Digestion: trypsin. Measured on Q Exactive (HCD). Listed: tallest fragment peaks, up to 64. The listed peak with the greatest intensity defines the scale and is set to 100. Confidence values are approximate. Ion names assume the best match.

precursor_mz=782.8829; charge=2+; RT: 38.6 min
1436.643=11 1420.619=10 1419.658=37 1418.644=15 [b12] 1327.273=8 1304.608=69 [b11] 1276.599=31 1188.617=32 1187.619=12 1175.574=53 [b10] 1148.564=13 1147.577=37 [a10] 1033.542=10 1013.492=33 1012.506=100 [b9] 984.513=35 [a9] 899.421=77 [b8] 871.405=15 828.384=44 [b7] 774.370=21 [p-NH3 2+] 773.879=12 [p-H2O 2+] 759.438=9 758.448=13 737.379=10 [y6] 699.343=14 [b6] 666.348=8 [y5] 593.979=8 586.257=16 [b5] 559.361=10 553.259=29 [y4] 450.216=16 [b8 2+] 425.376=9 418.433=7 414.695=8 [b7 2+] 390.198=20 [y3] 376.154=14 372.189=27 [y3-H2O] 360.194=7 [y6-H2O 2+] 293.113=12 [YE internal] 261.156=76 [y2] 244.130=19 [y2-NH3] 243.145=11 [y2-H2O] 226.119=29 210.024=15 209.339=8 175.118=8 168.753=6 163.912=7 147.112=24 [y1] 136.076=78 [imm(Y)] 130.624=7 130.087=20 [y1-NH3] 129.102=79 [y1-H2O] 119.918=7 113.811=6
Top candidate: ANRDEIEALYENK (confidence 99%)
Formula: C66H105N19O25
Calculated mass: 1563.7529 Da
Bonds covered: 8 of 12
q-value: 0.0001
Residues the ladder does not order: A1-E5